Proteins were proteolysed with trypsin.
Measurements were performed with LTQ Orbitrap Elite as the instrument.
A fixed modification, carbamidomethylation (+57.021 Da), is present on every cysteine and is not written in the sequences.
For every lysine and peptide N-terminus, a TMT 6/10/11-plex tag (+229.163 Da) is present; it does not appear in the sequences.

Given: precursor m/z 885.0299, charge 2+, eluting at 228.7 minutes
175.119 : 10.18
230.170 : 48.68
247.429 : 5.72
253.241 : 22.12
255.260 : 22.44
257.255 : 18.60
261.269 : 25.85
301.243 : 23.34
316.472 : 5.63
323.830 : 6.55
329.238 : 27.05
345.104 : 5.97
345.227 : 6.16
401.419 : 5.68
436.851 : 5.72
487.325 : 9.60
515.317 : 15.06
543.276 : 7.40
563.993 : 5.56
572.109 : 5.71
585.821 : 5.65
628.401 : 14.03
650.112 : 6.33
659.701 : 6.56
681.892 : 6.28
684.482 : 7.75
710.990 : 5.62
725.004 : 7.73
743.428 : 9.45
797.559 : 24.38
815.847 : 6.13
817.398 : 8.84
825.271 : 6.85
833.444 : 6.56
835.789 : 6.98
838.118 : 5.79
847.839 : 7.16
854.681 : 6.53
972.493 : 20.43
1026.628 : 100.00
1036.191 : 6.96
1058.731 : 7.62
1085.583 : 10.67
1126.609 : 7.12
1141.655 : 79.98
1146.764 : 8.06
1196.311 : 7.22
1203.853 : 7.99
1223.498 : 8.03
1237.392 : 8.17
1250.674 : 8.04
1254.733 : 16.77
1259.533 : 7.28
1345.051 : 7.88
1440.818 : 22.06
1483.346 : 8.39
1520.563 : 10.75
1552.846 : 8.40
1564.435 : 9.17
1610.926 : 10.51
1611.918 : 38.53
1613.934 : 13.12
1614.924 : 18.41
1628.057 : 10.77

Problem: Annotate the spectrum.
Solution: y1 175.119, y3 345.227, y6 684.482, y7 797.559, y10 1026.628, y11 1141.655, y12 1254.733, y13 1440.818, b1 329.238, b2 515.317, b3 628.401, b4 743.428, b7 972.493, b8 1085.583, a1 301.243, a2 487.325, internal N[+0.9840]GGD 345.104, cleaved tag 230.170

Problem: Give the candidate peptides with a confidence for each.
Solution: VWIN[+0.9840]GGDIILLGLR
Estimated confidence: 0.99

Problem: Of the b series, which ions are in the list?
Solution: b1, b2, b3, b4, b7 and b8.

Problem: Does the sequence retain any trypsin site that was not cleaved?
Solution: It has none.

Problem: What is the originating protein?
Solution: Eukaryotic translation initiation factor 4C (MGAL_10B047813, A0A8B6ERN5), residues 69 to 82.